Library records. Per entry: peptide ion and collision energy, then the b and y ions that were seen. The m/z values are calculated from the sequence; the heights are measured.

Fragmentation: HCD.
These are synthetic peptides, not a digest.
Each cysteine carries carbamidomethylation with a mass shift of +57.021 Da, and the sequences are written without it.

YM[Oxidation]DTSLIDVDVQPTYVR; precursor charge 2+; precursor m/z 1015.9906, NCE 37
m/z=175.119; intensity=310; label=y1+
m/z=274.187; intensity=60; label=y2+
m/z=311.106; intensity=310; label=b2+
m/z=426.133; intensity=260; label=b3+
m/z=437.251; intensity=90; label=y3+
m/z=527.181; intensity=80; label=b4+
m/z=538.298; intensity=40; label=y4+
m/z=614.213; intensity=20; label=b5+
m/z=635.351; intensity=689; label=y5+
m/z=727.297; intensity=20; label=b6+
m/z=763.410; intensity=220; label=y6+
m/z=862.478; intensity=999; label=y7+
m/z=977.505; intensity=410; label=y8+
m/z=1076.573; intensity=589; label=y9+
m/z=1191.600; intensity=799; label=y10+
m/z=1304.684; intensity=509; label=y11+
m/z=1417.769; intensity=190; label=y12+
m/z=1504.801; intensity=200; label=y13+
m/z=1605.848; intensity=70; label=y14+
m/z=1720.875; intensity=80; label=y15+

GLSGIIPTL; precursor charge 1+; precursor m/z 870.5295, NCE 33
m/z=171.113; intensity=120; label=b2+
m/z=233.150; intensity=160; label=y2+
m/z=258.145; intensity=240; label=b3+
m/z=315.166; intensity=480; label=b4+
m/z=330.202; intensity=999; label=y3+
m/z=428.250; intensity=989; label=b5+
m/z=443.286; intensity=260; label=y4+
m/z=541.334; intensity=190; label=b6+
m/z=739.435; intensity=20; label=b8+

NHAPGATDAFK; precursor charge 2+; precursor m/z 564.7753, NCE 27
m/z=147.113; intensity=50; label=y1+
m/z=252.109; intensity=679; label=b2+
m/z=294.181; intensity=40; label=y2+
m/z=323.146; intensity=589; label=b3+
m/z=365.218; intensity=50; label=y3+
m/z=403.706; intensity=10; label=y8++
m/z=418.188; intensity=20; label=b9++
m/z=439.224; intensity=10; label=y9++
m/z=507.754; intensity=110; label=y10++
m/z=548.258; intensity=40; label=b6+
m/z=581.293; intensity=10; label=y5+
m/z=709.352; intensity=30; label=y7+
m/z=764.332; intensity=40; label=b8+
m/z=806.404; intensity=999; label=y8+
m/z=835.369; intensity=30; label=b9+
m/z=877.441; intensity=420; label=y9+
m/z=982.438; intensity=30; label=b10+

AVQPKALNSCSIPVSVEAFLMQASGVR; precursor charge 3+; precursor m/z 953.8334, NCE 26
m/z=171.113; intensity=182; label=b2+
m/z=175.119; intensity=363; label=y1+
m/z=274.187; intensity=91; label=y2+
m/z=299.171; intensity=288; label=b3+
m/z=331.209; intensity=379; label=y3+
m/z=418.241; intensity=500; label=y4+
m/z=455.261; intensity=61; label=b9++
m/z=489.278; intensity=379; label=y5+
m/z=578.793; intensity=61; label=b11++
m/z=595.356; intensity=61; label=b6+
m/z=617.337; intensity=454; label=y6+
m/z=708.440; intensity=106; label=b7+
m/z=748.377; intensity=999; label=y7+
m/z=795.919; intensity=484; label=y15++
m/z=822.483; intensity=91; label=b8+
m/z=826.445; intensity=76; label=b16++
m/z=861.461; intensity=530; label=y8+
m/z=926.485; intensity=136; label=b18++
m/z=1008.530; intensity=620; label=y9+
m/z=1069.546; intensity=61; label=b10+
m/z=1079.567; intensity=439; label=y10+
m/z=1156.578; intensity=242; label=b11+
m/z=1208.609; intensity=575; label=y11+
m/z=1232.638; intensity=91; label=y23++
m/z=1269.662; intensity=863; label=b12+
m/z=1281.164; intensity=106; label=y24++
m/z=1293.656; intensity=76; label=b25++
m/z=1307.678; intensity=257; label=y12+
m/z=1394.710; intensity=363; label=y13+
m/z=1465.783; intensity=106; label=b14+
m/z=1590.831; intensity=530; label=y15+

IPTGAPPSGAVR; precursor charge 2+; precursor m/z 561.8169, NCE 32
m/z=175.119; intensity=20; label=y1+
m/z=211.144; intensity=90; label=b2+
m/z=293.669; intensity=10; label=y6++
m/z=312.192; intensity=40; label=b3+
m/z=342.195; intensity=370; label=y7++
m/z=369.213; intensity=30; label=b4+
m/z=440.250; intensity=130; label=b5+
m/z=456.749; intensity=10; label=y10++
m/z=489.278; intensity=10; label=y5+
m/z=505.275; intensity=509; label=y11++
m/z=586.331; intensity=100; label=y6+
m/z=683.383; intensity=999; label=y7+
m/z=754.421; intensity=70; label=y8+
m/z=811.442; intensity=300; label=y9+
m/z=912.490; intensity=390; label=y10+
m/z=1009.543; intensity=80; label=y11+

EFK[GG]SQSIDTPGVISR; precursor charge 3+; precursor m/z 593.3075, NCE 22
m/z=175.119; intensity=10; label=y1+
m/z=262.151; intensity=40; label=y2+
m/z=277.118; intensity=30; label=b2+
m/z=314.692; intensity=779; label=y6++
m/z=365.216; intensity=170; label=y7++
m/z=375.235; intensity=90; label=y3+
m/z=411.193; intensity=10; label=b6++
m/z=422.730; intensity=10; label=y8++
m/z=467.735; intensity=40; label=b7++
m/z=474.303; intensity=30; label=y4+
m/z=479.272; intensity=30; label=y9++
m/z=519.256; intensity=60; label=b3+
m/z=522.788; intensity=10; label=y10++
m/z=525.249; intensity=80; label=b8++
m/z=531.325; intensity=160; label=y5+
m/z=575.772; intensity=170; label=b9++
m/z=606.288; intensity=20; label=b4+
m/z=628.378; intensity=999; label=y6+
m/z=702.344; intensity=20; label=b12++
m/z=729.425; intensity=220; label=y7+
m/z=734.347; intensity=30; label=b5+
m/z=751.402; intensity=120; label=y13++
m/z=821.379; intensity=80; label=b6+
m/z=844.452; intensity=559; label=y8+
m/z=934.463; intensity=40; label=b7+
m/z=957.536; intensity=30; label=y9+
m/z=1044.568; intensity=30; label=y10+
m/z=1049.490; intensity=40; label=b8+
m/z=1150.537; intensity=110; label=b9+

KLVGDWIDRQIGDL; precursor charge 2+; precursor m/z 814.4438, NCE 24
m/z=132.102; intensity=50; label=y1+
m/z=242.186; intensity=70; label=b2+
m/z=247.129; intensity=50; label=y2+
m/z=341.255; intensity=110; label=b3+
m/z=513.303; intensity=210; label=b5+
m/z=606.330; intensity=100; label=b10++
m/z=662.872; intensity=450; label=b11++
m/z=691.383; intensity=140; label=b12++
m/z=701.394; intensity=160; label=y6+
m/z=748.896; intensity=999; label=b13++
m/z=750.396; intensity=80; label=y13++
m/z=812.466; intensity=80; label=b7+
m/z=816.421; intensity=110; label=y7+
m/z=927.493; intensity=140; label=b8+
m/z=929.505; intensity=70; label=y8+
m/z=1083.595; intensity=50; label=b9+
m/z=1115.584; intensity=160; label=y9+
m/z=1230.611; intensity=70; label=y10+
m/z=1287.633; intensity=210; label=y11+
m/z=1386.701; intensity=200; label=y12+
m/z=1499.785; intensity=110; label=y13+

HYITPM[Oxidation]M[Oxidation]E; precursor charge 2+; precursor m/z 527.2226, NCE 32
m/z=148.060; intensity=100; label=y1+
m/z=295.096; intensity=769; label=y2+
m/z=301.130; intensity=859; label=b2+
m/z=306.661; intensity=260; label=b5++
m/z=380.178; intensity=260; label=b6++
m/z=414.214; intensity=330; label=b3+
m/z=442.131; intensity=120; label=y3+
m/z=515.261; intensity=999; label=b4+
m/z=539.184; intensity=430; label=y4+
m/z=612.314; intensity=60; label=b5+
m/z=759.349; intensity=609; label=b6+
m/z=906.385; intensity=70; label=b7+

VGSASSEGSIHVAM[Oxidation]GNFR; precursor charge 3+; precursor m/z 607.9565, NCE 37
m/z=157.097; intensity=840; label=b2+
m/z=175.119; intensity=232; label=y1+
m/z=244.129; intensity=376; label=b3+
m/z=315.166; intensity=43; label=b4+
m/z=322.187; intensity=87; label=y2+
m/z=436.230; intensity=43; label=y3+
m/z=474.229; intensity=550; label=y8++
m/z=493.252; intensity=362; label=y4+
m/z=530.771; intensity=72; label=y9++
m/z=574.287; intensity=43; label=y10++
m/z=602.798; intensity=319; label=y11++
m/z=640.287; intensity=203; label=y5+
m/z=667.320; intensity=130; label=y12++
m/z=710.836; intensity=203; label=y13++
m/z=711.324; intensity=999; label=y6+
m/z=754.352; intensity=319; label=y14++
m/z=789.870; intensity=72; label=y15++
m/z=810.393; intensity=521; label=y7+
m/z=833.386; intensity=43; label=y16++
m/z=861.897; intensity=116; label=y17++
m/z=947.452; intensity=478; label=y8+
m/z=1012.469; intensity=58; label=b11+
m/z=1060.536; intensity=87; label=y9+
m/z=1147.568; intensity=43; label=y10+
m/z=1204.589; intensity=101; label=y11+
m/z=1333.632; intensity=43; label=y12+
m/z=1420.664; intensity=14; label=y13+

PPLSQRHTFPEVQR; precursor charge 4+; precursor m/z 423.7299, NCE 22
m/z=175.119; intensity=20; label=y1+
m/z=201.627; intensity=20; label=y3++
m/z=303.178; intensity=120; label=y2+
m/z=306.503; intensity=70; label=b8+++
m/z=314.674; intensity=999; label=y5++
m/z=340.198; intensity=50; label=b6++
m/z=355.526; intensity=130; label=b9+++
m/z=387.877; intensity=20; label=b10+++
m/z=388.208; intensity=30; label=y6++
m/z=402.246; intensity=260; label=y3+
m/z=408.727; intensity=70; label=b7++
m/z=430.891; intensity=130; label=b11+++
m/z=459.251; intensity=280; label=b8++
m/z=462.241; intensity=10; label=y11+++
m/z=531.289; intensity=160; label=y4+
m/z=532.286; intensity=170; label=y13+++
m/z=532.785; intensity=839; label=b9++
m/z=628.341; intensity=420; label=y5+
m/z=645.833; intensity=140; label=b11++
m/z=692.858; intensity=10; label=y11++

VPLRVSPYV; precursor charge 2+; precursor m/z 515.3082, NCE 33
m/z=118.086; intensity=529; label=y1+
m/z=197.128; intensity=140; label=b2+
m/z=233.660; intensity=30; label=b4++
m/z=281.150; intensity=140; label=y2+
m/z=283.195; intensity=20; label=b5++
m/z=326.711; intensity=340; label=b6++
m/z=375.237; intensity=230; label=b7++
m/z=378.202; intensity=260; label=y3+
m/z=456.769; intensity=30; label=b8++
m/z=465.234; intensity=40; label=y4+
m/z=465.774; intensity=300; label=y8++
m/z=466.314; intensity=140; label=b4+
m/z=565.382; intensity=70; label=b5+
m/z=652.414; intensity=969; label=b6+
m/z=720.404; intensity=110; label=y6+
m/z=749.467; intensity=30; label=b7+
m/z=833.488; intensity=470; label=y7+
m/z=912.530; intensity=679; label=b8+
m/z=930.541; intensity=999; label=y8+

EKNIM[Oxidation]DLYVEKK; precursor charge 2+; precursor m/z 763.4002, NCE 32
m/z=147.113; intensity=524; label=y1+
m/z=258.145; intensity=475; label=b2+
m/z=275.208; intensity=999; label=y2+
m/z=372.188; intensity=699; label=b3+
m/z=404.250; intensity=599; label=y3+
m/z=503.319; intensity=400; label=y4+
m/z=634.831; intensity=275; label=y10++
m/z=666.382; intensity=549; label=y5+
m/z=698.879; intensity=250; label=y11++
m/z=747.334; intensity=225; label=b6+
m/z=779.466; intensity=450; label=y6+
m/z=860.418; intensity=125; label=b7+
m/z=894.493; intensity=624; label=y7+
m/z=1023.482; intensity=150; label=b8+
m/z=1041.529; intensity=774; label=y8+
m/z=1122.550; intensity=200; label=b9+
m/z=1154.613; intensity=375; label=y9+
m/z=1251.593; intensity=325; label=b10+
m/z=1268.656; intensity=649; label=y10+

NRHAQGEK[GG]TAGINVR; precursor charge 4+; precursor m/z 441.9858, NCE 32
m/z=175.119; intensity=150; label=y1+
m/z=204.609; intensity=80; label=b3++
m/z=240.127; intensity=50; label=b4++
m/z=251.161; intensity=20; label=y4++
m/z=271.151; intensity=80; label=b2+
m/z=274.187; intensity=80; label=y2+
m/z=304.157; intensity=130; label=b5++
m/z=332.667; intensity=60; label=b6++
m/z=388.230; intensity=629; label=y3+
m/z=397.189; intensity=160; label=b7++
m/z=403.202; intensity=20; label=b10+++
m/z=408.210; intensity=260; label=b3+
m/z=479.247; intensity=160; label=b4+
m/z=501.314; intensity=230; label=y4+
m/z=518.258; intensity=50; label=b8++
m/z=550.964; intensity=50; label=y14+++
m/z=558.336; intensity=999; label=y5+
m/z=604.300; intensity=30; label=b10++
m/z=607.306; intensity=140; label=b5+
m/z=629.373; intensity=370; label=y6+
m/z=632.811; intensity=20; label=b11++
m/z=664.327; intensity=50; label=b6+
m/z=730.421; intensity=130; label=y7+
m/z=793.370; intensity=150; label=b7+